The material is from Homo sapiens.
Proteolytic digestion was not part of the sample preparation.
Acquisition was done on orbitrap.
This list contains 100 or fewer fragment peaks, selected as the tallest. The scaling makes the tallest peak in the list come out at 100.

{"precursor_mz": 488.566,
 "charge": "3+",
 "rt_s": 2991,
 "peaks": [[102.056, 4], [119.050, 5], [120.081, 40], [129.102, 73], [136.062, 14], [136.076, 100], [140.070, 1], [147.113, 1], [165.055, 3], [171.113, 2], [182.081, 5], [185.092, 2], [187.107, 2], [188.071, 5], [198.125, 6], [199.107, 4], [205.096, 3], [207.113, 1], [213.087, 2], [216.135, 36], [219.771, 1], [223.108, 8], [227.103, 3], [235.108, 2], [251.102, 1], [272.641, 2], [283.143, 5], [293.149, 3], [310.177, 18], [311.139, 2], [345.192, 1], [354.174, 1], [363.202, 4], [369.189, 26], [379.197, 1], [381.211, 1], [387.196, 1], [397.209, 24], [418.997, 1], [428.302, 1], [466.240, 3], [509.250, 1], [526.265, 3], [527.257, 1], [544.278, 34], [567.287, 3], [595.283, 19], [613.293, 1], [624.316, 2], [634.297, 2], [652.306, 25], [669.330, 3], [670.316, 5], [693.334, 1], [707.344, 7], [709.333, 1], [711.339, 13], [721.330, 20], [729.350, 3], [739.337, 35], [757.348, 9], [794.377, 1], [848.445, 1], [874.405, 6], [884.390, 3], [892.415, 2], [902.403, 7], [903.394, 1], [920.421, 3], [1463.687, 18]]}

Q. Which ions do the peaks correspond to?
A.
102.056 → a1
120.081 → Imm-F
136.076 → Imm-Y
182.081 → y1
198.125 → internal-SK-H2O
199.107 → y3++
207.113 → internal-FS-CO
213.087 → b2-H2O
216.135 → internal-SK
223.108 → internal-SY-CO
227.103 → internal-PE
235.108 → internal-FS
251.102 → internal-SY
272.641 → y4++
283.143 → internal-YF-CO
293.149 → y2-NH3
310.177 → y2
311.139 → internal-YF
345.192 → internal-FSK-H2O
354.174 → y5++
363.202 → internal-FSK
369.189 → b3-H2O
379.197 → y3-H2O
387.196 → b3
397.209 → y3
466.240 → b4-H2O
526.265 → y4-H2O
527.257 → y4-NH3
544.278 → y4
595.283 → b5-H2O
613.293 → b5
652.306 → b6-H2O
670.316 → b6
707.344 → y5
729.350 → a7
739.337 → b7-H2O
757.348 → b7
794.377 → y6
892.415 → a8
902.403 → b8-H2O
903.394 → b8-NH3
920.421 → b8
1463.687 → p

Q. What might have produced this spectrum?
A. ETRPEGSYFSKY
Confidence: 99%

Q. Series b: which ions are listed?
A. b3, b5, b6, b7 and b8.